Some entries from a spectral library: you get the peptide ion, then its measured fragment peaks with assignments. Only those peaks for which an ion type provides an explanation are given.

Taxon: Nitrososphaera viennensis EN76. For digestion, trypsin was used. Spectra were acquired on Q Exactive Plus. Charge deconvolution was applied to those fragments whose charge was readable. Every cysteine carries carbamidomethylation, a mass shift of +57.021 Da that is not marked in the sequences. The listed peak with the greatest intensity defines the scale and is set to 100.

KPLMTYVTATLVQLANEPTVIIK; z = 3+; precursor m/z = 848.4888
183.149/26 "int(PL-CO)"
211.143/6 "int(PL)"
213.160/6 "int(LV)"
228.135/26 "int(VQ)"
260.197/29 "y2"
298.175/4 "int(PTV)"
373.282/27 "y3"
411.260/7 "int(PTVI)"
544.794/11 "b10-H2O(2+)"
601.837/12 "b11-NH3(2+)"
670.449/60 "y6"
799.489/6 "y7"
833.464/10 "b7"
913.534/46 "y8"
934.509/9 "b8"
984.570/100 "y9"
1005.541/8 "b9"
1077.590/21 "b20-NH3(2+)"
1088.578/45 "b10-H2O"
1097.657/36 "y10"
1106.593/53 "b10"
1201.667/10 "b11-H2O"
1208.681/9 "y11-NH3"
1219.671/53 "b11"
1225.725/13 "y11"
1318.739/14 "b12"
Est. probability: 99%

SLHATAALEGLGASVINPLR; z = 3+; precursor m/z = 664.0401
143.117/6 "int(GL-CO)"
171.113/6 "int(GL)"
175.119/13 "y1"
228.134/7 "int(IN)"
338.182/7 "b3"
356.229/17 "y6(2+)"
368.230/10 "y3-NH3"
385.256/24 "y3"
409.218/6 "b4"
447.735/6 "b9(2+)"
482.273/6 "y4-NH3"
499.298/39 "y4"
510.267/7 "b5"
563.293/7 "b6-H2O"
581.306/18 "b6"
612.383/92 "y5"
652.341/51 "b7"
711.452/36 "y6"
765.426/30 "b8"
798.482/76 "y7"
869.521/26 "y8"
894.470/17 "b9"
908.524/9 "y9-H2O"
926.542/100 "y9"
933.480/8 "b10-H2O"
951.489/90 "b10"
1064.575/8 "b11"
Est. probability: 99%

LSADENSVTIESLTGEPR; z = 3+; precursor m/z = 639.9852
173.129/21 "a2"
175.119/9 "y1"
183.113/7 "b2-H2O"
187.144/20 "int(TI-CO)"
201.123/14 "b2"
215.139/15 "int(TI)"
243.134/12 "int(IE)"
245.077/4 "int(DE)"
254.150/3 "b3-H2O"
255.146/20 "y2-NH3"
272.171/83 "y2"
274.104/2 "int(SAD)"
401.213/2 "y3"
431.213/2 "int(TIES)"
458.236/63 "y4"
559.283/100 "y5"
672.368/26 "y6"
699.293/8 "b7-H2O"
700.281/2 "b7-NH3"
717.303/7 "b7"
741.385/5 "y7-H2O"
759.399/59 "y7"
870.432/9 "y8-H2O"
871.423/3 "y8-NH3"
888.444/45 "y8"
899.408/34 "b9-H2O"
917.422/6 "b9"
1001.524/10 "y9"
1012.491/3 "b10-H2O"
1084.564/6 "y10-H2O"
1102.577/18 "y10"
Est. probability: 99%